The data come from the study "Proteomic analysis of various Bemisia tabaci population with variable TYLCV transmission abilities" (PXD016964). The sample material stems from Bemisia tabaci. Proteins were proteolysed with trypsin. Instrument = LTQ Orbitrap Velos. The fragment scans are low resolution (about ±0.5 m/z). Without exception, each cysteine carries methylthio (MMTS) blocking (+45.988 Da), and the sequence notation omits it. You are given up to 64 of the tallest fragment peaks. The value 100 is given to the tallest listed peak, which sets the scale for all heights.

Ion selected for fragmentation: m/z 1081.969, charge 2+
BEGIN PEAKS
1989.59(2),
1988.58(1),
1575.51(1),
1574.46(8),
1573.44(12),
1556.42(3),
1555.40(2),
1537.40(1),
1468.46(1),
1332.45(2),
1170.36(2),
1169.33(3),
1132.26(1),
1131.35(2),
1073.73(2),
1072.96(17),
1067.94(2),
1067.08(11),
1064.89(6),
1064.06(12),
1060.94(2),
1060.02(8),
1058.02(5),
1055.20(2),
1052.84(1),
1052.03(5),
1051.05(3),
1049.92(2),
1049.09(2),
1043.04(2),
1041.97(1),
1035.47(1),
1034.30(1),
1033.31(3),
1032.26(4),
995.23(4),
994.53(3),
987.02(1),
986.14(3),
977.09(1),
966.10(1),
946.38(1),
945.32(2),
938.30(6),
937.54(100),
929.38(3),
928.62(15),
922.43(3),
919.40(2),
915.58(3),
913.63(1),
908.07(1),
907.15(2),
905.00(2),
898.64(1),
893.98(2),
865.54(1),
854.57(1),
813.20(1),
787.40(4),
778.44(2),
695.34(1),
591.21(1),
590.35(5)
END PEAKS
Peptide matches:
1. SSDSGRPGSYHSSYSSTTSGR - near certain
PTMs: none; Calculated monoisotopic mass: 2161.9261 Da; Bonds covered: 7 of 20; Observed mass: 2161.923 Da; Order not shown by the fragments: S1-D3, S4-R6, P7-S9, S13-Y14, S15-R21
Assigned peaks: 787.40 y15^2+; 928.62 y18-H2O^2+ or y18-NH3^2+; 937.54 y18^2+; 945.32 y9; 946.38 y9 13C; 1032.26 y10; 1033.31 y10 13C; 1072.96 precursor-H2O^2+; 1131.35 b11; 1132.26 b11 13C; 1169.33 y11; 1170.36 y11 13C; 1332.45 y12; 1468.46 b14; 1556.42 y15-NH3; 1573.44 y15; 1574.46 y15 13C